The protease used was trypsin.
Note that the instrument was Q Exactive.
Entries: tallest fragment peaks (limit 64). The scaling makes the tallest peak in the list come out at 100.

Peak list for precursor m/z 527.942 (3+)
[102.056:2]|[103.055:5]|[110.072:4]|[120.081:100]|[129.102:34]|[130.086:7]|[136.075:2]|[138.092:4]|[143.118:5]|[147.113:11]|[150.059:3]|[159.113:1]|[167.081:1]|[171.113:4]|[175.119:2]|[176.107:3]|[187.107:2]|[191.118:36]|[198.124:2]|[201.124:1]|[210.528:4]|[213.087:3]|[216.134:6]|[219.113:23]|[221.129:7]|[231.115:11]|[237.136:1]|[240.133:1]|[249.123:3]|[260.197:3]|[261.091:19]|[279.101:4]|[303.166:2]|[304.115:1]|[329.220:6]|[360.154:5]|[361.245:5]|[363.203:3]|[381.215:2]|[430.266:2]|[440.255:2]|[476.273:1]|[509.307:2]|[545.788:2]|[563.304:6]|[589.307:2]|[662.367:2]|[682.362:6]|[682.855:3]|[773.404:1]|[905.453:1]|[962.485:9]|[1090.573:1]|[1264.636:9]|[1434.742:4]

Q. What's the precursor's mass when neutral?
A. 1580.804 Da, where the mass equals 3 times (m/z − 1.00728).

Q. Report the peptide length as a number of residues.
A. The peptide is 15 residues long.

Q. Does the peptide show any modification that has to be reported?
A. Nope.

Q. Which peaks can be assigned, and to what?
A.
* 147.11 = y1 +K
* 260.20 = y2 +L
* 361.25 = y3 +T
* 476.27 = y4 +D
* 563.30 = y5 +S
* 662.37 = y6 +V
* 905.45 = y8 +DQ
* 962.49 = y9 +G
* 1090.57 = y10 +K
* 545.79 = y10++
* 589.31 = y11++ +S
* 1264.64 = y12 +S
* 682.36 = y13++ +V
* 1434.74 = y14 +A
* 219.11 = b2 +FA
* 129.10 = y1-H2O
* 130.09 = y1-NH3
* 773.40 = y7-NH3
* 191.12 = a2
* 143.12 = int AV-CO
* 159.11 = int VS-CO
* 171.11 = int AV
* 187.11 = int VS
* 198.12 = int SK-H2O
* 216.13 = int SK
* 303.17 = int SSK
* 304.12 = int SDT
* 120.08 = imm F

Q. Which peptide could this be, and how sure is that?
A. FAVSSKGDQVSDTLK
Est. probability: 99%

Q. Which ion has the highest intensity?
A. m/z 120.081 is imm F: the immonium ion of phenylalanine.